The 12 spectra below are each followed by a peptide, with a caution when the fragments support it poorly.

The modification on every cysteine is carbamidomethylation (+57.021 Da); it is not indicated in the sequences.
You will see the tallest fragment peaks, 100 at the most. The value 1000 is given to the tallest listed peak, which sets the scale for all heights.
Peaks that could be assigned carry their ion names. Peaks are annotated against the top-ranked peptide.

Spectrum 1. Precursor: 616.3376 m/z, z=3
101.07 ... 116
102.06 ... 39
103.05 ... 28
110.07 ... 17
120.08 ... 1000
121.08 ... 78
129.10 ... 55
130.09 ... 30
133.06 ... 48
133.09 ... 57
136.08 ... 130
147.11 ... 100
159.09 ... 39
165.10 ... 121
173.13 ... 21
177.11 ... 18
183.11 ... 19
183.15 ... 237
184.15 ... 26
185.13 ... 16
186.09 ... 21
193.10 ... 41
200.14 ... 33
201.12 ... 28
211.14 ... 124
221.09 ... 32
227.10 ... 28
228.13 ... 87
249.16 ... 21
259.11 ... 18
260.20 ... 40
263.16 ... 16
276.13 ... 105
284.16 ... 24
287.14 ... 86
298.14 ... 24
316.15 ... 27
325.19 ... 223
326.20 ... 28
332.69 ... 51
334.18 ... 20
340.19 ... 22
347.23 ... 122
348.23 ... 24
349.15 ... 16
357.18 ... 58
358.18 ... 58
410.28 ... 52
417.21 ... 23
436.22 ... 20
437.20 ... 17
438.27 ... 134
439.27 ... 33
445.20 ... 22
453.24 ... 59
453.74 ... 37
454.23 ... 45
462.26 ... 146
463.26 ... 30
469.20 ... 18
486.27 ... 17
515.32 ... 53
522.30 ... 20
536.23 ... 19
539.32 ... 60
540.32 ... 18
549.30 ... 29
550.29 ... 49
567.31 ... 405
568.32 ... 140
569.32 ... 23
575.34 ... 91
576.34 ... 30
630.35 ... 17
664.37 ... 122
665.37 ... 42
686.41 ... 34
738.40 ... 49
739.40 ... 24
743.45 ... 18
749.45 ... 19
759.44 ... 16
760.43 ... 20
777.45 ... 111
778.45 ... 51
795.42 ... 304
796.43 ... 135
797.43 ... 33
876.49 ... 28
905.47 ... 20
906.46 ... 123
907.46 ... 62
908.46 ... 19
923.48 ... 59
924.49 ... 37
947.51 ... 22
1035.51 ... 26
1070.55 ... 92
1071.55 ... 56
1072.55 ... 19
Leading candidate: no confident match
Observed mass: 1845.991 Da

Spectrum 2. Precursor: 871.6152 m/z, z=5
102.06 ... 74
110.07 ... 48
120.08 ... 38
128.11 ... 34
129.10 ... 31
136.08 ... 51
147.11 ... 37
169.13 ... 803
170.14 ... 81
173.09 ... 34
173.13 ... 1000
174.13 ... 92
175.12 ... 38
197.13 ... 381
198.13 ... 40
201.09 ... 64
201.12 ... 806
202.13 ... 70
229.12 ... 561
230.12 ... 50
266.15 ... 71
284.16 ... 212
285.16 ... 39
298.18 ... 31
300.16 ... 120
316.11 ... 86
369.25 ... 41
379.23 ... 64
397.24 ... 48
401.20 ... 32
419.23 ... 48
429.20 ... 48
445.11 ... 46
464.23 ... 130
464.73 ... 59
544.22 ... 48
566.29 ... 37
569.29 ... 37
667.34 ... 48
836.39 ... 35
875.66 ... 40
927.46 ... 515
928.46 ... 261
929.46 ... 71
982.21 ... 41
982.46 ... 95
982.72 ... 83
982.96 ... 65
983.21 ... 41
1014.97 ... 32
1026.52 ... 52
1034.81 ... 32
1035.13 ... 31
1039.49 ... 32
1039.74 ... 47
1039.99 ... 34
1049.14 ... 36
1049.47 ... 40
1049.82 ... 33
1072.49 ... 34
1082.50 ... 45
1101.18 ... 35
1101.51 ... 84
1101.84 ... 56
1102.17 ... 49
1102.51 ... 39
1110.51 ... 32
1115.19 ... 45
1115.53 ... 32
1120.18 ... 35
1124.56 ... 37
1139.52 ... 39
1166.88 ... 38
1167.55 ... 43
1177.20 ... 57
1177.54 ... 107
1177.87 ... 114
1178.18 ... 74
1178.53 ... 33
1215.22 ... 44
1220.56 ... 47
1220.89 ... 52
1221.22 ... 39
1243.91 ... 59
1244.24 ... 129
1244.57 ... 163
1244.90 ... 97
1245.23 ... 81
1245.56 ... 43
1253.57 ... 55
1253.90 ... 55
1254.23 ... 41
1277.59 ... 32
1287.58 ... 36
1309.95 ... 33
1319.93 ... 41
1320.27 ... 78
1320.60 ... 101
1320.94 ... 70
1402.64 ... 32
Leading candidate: not identified
Observed mass: 4353.040 Da

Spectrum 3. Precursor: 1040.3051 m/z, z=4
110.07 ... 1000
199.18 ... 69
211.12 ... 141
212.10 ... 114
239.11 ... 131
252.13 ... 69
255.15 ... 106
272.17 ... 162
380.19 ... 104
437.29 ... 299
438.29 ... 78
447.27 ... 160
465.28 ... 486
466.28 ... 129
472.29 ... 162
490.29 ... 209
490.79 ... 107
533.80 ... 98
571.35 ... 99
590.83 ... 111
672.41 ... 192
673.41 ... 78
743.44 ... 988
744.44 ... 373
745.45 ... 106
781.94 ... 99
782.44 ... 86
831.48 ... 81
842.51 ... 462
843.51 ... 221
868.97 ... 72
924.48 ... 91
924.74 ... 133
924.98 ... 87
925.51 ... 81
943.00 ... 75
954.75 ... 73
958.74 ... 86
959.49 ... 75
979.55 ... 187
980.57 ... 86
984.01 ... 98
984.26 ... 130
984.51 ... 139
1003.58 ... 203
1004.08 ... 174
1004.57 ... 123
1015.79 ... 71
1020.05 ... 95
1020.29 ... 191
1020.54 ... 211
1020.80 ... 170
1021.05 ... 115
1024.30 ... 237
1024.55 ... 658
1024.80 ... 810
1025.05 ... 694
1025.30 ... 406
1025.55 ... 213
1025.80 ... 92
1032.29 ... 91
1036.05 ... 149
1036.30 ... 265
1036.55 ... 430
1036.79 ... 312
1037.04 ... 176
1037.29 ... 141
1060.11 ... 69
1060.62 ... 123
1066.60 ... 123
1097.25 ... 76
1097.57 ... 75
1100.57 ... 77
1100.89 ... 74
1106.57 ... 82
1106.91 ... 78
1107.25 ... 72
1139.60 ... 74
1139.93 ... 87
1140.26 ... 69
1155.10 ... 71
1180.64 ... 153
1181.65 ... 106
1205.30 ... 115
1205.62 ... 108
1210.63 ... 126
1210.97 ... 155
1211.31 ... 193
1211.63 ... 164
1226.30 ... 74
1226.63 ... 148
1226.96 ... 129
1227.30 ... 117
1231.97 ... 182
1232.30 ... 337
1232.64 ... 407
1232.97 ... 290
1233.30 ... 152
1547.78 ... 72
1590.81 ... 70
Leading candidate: no peptide assigned
Observed mass: 4157.191 Da

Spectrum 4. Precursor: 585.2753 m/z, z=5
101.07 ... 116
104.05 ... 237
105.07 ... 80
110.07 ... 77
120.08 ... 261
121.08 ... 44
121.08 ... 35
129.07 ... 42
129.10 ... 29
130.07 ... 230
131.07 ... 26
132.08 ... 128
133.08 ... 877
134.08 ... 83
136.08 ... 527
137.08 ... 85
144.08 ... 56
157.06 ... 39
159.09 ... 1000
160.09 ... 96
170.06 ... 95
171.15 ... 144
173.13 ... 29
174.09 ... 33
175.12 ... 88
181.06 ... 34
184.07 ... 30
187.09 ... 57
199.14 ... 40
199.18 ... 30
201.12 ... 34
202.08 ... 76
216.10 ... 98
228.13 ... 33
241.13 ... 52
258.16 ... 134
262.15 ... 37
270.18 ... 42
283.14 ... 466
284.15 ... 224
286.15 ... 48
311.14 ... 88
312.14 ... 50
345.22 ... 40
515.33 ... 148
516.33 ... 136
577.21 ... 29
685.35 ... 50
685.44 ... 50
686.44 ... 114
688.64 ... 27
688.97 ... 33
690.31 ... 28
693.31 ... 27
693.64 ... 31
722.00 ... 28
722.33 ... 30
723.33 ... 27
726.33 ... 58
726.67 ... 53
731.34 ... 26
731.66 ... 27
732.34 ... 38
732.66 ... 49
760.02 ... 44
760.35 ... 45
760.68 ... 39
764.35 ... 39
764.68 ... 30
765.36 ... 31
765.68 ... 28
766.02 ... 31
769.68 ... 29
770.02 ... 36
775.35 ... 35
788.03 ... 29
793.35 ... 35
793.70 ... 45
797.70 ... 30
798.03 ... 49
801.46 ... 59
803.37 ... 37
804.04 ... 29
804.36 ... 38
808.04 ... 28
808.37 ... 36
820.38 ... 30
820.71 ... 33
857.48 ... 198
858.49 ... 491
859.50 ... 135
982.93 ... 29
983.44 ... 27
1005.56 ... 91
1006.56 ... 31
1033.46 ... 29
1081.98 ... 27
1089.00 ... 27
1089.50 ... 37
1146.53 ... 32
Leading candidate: not identified
Observed mass: 2921.340 Da

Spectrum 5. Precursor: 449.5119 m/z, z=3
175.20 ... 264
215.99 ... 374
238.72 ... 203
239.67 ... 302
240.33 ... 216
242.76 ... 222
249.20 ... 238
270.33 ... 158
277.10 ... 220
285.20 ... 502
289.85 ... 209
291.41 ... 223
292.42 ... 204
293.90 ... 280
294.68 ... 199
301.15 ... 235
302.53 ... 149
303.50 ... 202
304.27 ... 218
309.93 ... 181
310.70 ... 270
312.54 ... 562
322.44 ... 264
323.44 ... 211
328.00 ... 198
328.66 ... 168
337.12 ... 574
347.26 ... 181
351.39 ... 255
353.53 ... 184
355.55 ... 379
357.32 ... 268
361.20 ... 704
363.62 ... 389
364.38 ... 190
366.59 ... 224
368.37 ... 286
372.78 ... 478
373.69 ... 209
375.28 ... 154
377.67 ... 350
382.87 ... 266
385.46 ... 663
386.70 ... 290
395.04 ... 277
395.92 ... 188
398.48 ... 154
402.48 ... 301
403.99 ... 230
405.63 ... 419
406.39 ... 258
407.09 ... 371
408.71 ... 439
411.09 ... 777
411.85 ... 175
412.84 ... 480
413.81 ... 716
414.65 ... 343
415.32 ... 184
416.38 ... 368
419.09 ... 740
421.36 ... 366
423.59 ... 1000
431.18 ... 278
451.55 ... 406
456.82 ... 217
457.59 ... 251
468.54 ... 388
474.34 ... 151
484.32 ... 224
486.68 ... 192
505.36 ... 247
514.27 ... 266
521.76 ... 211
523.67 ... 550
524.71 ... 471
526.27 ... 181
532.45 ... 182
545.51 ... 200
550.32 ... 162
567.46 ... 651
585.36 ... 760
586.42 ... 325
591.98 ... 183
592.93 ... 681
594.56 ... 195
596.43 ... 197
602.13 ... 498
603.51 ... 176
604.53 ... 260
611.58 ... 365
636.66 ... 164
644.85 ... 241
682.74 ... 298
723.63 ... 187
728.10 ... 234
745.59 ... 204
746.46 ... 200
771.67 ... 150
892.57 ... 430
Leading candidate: none found
Observed mass: 1345.514 Da

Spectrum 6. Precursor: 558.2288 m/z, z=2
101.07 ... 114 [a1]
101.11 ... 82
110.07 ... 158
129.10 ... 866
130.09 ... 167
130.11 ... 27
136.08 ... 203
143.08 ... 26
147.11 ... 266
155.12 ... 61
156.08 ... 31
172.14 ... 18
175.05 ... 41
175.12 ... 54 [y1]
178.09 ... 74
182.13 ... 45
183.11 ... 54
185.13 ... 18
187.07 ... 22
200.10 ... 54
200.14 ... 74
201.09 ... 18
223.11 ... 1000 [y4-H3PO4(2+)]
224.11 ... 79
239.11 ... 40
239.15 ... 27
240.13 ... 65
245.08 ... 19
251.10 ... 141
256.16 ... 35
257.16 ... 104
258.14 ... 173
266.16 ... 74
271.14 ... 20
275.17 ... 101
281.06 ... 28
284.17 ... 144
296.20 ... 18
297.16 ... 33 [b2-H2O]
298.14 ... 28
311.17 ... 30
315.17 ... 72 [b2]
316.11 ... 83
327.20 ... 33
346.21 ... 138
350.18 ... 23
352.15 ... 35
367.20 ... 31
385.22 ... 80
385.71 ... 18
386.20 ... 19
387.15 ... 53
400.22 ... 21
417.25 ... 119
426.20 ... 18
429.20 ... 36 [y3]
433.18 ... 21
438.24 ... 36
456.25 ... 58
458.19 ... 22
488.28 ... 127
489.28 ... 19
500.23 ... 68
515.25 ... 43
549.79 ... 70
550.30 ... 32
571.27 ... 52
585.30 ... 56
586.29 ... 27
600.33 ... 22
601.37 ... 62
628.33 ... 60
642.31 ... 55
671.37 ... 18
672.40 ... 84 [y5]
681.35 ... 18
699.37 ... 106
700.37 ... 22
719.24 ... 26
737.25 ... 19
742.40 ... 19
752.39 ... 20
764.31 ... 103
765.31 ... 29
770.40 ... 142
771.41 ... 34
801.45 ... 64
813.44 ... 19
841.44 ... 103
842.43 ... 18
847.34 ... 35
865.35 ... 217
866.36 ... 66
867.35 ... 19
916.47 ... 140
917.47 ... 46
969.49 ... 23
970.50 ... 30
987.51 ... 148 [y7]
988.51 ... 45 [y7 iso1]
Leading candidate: KWEENS(ph)SR (medium, 75%); KWEENSS(ph)R (very low, 20%)
Observed mass: 1114.443 Da

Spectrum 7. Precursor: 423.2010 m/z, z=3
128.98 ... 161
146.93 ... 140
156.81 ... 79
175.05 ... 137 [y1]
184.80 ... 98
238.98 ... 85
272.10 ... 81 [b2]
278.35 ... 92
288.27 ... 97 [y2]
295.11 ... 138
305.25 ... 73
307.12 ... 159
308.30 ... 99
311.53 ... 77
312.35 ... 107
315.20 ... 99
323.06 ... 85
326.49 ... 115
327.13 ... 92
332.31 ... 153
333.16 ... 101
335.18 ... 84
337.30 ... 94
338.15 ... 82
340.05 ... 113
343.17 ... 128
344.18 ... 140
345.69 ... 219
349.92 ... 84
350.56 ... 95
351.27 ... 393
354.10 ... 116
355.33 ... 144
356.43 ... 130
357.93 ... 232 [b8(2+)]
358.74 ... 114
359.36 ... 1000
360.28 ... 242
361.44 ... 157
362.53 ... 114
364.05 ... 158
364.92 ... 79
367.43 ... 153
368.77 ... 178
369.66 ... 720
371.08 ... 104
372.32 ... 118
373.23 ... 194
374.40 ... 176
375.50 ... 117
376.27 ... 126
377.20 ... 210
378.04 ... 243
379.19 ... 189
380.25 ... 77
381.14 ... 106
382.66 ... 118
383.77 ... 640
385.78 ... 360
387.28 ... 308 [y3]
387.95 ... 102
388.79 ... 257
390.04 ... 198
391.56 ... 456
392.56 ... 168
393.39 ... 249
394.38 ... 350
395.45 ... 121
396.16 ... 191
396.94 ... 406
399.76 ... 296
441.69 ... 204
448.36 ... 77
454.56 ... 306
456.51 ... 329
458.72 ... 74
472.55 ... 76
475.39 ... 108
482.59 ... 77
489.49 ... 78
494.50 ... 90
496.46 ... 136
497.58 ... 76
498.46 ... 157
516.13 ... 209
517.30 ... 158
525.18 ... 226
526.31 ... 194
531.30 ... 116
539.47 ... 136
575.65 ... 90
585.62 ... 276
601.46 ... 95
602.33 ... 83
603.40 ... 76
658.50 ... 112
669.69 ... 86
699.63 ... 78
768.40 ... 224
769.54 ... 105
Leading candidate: RDGGN(deam)GGVS(ph)VIR (medium, 75%); RDGGNGGVS(ph)VIR with an M+1 precursor (very low, 15%)
Observed mass: 1266.581 Da

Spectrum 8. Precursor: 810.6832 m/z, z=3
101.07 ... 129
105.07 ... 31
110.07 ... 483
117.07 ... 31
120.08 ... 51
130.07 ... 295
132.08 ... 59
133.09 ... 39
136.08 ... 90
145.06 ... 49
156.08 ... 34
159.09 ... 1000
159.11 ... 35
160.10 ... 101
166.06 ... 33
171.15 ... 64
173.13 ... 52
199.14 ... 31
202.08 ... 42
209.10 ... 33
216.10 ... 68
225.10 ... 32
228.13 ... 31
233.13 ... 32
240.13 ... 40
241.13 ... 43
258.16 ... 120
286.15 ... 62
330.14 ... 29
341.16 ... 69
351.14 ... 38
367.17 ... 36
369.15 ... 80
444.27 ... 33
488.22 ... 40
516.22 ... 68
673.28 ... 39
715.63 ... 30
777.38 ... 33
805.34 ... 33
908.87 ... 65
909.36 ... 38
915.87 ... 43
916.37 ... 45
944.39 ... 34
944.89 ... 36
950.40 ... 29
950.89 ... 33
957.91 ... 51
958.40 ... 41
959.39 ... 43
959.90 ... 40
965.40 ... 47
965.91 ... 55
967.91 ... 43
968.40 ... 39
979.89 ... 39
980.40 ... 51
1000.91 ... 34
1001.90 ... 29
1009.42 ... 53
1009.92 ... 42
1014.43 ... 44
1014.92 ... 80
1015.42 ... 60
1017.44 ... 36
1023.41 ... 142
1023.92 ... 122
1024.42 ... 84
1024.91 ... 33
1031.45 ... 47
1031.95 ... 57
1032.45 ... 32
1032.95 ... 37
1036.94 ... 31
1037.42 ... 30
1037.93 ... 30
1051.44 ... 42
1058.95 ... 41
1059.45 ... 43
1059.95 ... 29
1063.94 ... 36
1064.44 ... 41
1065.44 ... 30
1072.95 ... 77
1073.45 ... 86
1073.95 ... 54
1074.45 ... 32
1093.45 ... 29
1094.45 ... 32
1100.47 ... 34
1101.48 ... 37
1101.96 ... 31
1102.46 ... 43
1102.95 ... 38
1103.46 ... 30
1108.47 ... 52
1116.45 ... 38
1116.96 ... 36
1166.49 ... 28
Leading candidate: unassigned
Observed mass: 2429.028 Da

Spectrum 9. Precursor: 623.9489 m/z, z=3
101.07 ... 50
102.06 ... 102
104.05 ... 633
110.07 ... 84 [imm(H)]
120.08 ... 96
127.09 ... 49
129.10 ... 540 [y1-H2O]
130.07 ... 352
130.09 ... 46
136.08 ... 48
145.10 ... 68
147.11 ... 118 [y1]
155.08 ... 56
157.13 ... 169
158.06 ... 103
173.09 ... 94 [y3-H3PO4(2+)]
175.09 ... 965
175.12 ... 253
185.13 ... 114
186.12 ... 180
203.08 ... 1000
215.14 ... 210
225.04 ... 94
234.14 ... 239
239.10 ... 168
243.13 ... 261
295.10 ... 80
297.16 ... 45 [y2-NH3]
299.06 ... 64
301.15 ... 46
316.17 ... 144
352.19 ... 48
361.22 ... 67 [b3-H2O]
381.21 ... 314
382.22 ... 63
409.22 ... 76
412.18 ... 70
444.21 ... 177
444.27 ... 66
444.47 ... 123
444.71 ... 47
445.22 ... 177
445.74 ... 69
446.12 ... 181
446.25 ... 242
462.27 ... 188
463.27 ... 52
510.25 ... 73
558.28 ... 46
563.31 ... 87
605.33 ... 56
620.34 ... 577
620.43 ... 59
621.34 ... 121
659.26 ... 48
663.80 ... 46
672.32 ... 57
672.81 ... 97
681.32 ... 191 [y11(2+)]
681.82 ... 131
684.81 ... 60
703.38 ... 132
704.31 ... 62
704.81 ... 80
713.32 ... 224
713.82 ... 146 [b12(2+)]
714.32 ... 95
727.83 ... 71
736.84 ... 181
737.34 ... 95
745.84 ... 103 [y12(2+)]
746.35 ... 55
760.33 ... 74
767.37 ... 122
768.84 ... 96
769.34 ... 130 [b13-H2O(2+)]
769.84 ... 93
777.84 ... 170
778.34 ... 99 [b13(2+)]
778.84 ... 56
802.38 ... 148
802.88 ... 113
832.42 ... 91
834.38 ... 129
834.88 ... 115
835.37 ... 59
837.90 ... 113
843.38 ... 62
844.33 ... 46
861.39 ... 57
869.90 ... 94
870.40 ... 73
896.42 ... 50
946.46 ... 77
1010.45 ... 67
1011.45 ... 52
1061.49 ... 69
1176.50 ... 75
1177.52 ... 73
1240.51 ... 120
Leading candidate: LHKEGELQNTEM(ox)ES(ph)K with an M+1 precursor (low, 50%); LHKEGELQNT(ph)EM(ox)ESK with an M+1 precursor (very low, 35%); LHKEGELQN(deam)TEM(ox)ES(ph)K (very low, 5%)
Observed mass: 1868.825 Da (M+1 peak)

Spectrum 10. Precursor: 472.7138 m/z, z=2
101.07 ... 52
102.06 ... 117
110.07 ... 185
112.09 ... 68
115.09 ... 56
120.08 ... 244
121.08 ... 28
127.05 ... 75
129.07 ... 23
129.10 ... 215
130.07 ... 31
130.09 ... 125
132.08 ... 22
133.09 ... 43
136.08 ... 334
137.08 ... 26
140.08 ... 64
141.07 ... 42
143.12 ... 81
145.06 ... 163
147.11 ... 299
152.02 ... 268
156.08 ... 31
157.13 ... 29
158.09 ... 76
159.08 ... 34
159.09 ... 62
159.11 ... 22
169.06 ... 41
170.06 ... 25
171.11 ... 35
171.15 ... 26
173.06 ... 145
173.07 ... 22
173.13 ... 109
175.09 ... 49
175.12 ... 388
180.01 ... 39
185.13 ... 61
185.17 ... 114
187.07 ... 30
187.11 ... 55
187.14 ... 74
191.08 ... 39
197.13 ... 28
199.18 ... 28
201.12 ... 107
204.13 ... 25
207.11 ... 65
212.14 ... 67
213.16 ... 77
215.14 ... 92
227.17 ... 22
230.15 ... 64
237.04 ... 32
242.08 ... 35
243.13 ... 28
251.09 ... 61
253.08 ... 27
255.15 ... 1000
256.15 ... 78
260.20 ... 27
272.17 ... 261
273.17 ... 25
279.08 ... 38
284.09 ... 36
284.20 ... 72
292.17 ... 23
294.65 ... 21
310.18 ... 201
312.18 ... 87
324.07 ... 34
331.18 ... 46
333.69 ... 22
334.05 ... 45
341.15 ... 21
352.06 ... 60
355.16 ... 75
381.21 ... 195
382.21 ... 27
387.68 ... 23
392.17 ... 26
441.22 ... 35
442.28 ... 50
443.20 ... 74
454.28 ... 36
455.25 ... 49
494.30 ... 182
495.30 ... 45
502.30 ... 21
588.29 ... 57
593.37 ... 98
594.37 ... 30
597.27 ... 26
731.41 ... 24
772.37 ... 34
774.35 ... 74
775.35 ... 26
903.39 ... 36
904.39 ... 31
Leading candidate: unknown
Observed mass: 943.413 Da

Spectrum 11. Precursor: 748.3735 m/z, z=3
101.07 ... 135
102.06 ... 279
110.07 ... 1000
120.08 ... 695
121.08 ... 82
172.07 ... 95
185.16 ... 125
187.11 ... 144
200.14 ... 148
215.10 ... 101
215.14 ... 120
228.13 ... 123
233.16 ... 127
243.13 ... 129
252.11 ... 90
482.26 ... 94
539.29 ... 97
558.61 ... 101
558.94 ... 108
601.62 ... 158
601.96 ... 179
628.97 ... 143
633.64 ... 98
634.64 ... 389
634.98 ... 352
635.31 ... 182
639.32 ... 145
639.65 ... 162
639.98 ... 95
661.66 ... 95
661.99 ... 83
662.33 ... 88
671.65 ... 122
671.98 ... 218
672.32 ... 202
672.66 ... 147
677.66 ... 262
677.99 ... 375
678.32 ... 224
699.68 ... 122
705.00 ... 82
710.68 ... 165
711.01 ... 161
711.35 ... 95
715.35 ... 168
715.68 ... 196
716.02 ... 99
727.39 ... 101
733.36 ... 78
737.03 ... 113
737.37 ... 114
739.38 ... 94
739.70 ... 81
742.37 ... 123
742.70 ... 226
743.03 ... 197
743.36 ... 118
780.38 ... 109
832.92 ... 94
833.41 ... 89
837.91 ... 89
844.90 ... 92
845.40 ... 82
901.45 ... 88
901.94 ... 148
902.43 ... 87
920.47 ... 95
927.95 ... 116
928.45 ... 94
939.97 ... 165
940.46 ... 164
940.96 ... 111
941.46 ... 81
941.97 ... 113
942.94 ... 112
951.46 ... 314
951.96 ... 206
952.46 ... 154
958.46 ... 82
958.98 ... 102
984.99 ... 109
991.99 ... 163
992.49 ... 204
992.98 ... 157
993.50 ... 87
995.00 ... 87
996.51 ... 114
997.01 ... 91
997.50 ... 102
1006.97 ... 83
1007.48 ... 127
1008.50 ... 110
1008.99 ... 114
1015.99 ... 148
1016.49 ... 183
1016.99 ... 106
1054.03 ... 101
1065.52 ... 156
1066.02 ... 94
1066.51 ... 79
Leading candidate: none found
Observed mass: 2242.099 Da

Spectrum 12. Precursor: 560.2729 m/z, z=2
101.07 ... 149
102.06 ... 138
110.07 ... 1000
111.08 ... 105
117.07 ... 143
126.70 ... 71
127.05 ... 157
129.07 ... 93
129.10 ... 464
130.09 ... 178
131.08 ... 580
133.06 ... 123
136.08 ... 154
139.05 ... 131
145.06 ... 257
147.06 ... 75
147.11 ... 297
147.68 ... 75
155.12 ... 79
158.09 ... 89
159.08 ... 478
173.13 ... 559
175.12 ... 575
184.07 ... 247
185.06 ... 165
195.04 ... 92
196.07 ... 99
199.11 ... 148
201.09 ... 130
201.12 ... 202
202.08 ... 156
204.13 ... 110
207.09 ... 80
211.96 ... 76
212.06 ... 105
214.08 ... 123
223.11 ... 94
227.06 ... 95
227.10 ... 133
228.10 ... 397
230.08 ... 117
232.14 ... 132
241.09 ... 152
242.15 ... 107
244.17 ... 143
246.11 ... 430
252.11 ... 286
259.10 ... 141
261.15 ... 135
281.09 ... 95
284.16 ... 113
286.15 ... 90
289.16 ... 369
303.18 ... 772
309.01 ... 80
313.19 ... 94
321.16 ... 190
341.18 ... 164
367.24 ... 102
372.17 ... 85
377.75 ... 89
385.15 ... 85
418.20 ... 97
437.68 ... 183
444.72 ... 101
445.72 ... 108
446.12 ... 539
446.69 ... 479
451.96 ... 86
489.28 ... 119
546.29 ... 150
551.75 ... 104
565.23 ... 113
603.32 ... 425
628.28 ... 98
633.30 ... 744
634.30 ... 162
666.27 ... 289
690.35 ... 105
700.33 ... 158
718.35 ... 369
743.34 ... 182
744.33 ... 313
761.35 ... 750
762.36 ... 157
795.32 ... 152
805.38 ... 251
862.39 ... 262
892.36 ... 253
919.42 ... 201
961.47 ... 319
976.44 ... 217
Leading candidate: unidentified
Observed mass: 1118.531 Da

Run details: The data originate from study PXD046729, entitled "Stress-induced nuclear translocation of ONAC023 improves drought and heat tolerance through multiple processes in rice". In terms of species, the sample is from Oryza sativa. The study asks how the rice NAC transcription factor ONAC023 is moved into the nucleus under drought and heat stress. Anti-FLAG immunoprecipitation followed by mass spectrometry was done on seedlings of a line overexpressing FLAG-tagged ONAC023 and on wild-type seedlings, after drought or heat stress, in two repeats, to find interacting proteins. Acquisition was done on LTQ Orbitrap Velos. Fragment masses are of low resolution, good to about 0.5 m/z.